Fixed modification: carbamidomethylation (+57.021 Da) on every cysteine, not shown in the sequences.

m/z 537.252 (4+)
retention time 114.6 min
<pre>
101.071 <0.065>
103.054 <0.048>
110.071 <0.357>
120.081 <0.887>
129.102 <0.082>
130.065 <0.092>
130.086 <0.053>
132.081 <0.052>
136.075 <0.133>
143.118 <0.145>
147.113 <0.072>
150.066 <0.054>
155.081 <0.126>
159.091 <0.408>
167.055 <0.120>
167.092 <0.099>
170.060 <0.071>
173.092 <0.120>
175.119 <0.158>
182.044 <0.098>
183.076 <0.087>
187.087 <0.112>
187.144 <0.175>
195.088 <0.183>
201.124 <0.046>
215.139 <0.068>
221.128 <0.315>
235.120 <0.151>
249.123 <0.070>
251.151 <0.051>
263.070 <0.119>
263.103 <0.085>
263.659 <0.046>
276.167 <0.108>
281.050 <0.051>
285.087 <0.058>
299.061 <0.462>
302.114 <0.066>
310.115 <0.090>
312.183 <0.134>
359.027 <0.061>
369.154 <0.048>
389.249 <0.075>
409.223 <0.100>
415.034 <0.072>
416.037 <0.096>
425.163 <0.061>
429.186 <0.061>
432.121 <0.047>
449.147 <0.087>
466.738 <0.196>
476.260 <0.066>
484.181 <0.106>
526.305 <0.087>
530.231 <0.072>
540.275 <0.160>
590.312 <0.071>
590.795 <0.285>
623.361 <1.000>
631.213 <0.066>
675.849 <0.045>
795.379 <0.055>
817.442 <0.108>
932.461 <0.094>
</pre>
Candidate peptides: {"EAWDM(+15.99)FGITFDGHPHLTR": "99%"}
Elemental formula: C97H136N26O28S
Calculated monoisotopic mass: 2144.9738 Da
Matched intensity: 71%
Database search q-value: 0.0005
Precursor neutral mass: 2144.979 Da
Fragment annotation: 110.071 (immonium H) | 120.081 (immonium F) | 159.091 (immonium W) | 167.092 (internal GH-CO) | 173.092 (a2) | 175.119 (y1) | 183.076 (b2-H2O) | 187.144 (internal IT-CO) | 195.088 (internal GH) | 215.139 (internal IT) | 221.128 (internal TF-CO) | 235.120 (internal HP) | 249.123 (internal TF) | 251.151 (internal HL) | 263.070 (internal DM(+15.99)) | 263.103 (internal FD) | 263.659 (y4^2) | 276.167 (y2) | 302.114 (internal WD) | 310.115 (internal DGH) | 312.183 (y5^2) | 369.154 (b3-H2O) | 389.249 (y3) | 409.223 (y7^2) | 449.147 (internal WDM(+15.99)) | 466.738 (y8^2) | 484.181 (b4-H2O) | 526.305 (y4) | 540.275 (y9^2) | 590.795 (y10^2) | 623.361 (y5) | 631.213 (b5-H2O) | 675.849 (y12^2) | 817.442 (y7) | 932.461 (y8)

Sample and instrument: Proteins were digested with trypsin. Instrument and fragmentation method: Q Exactive, HCD.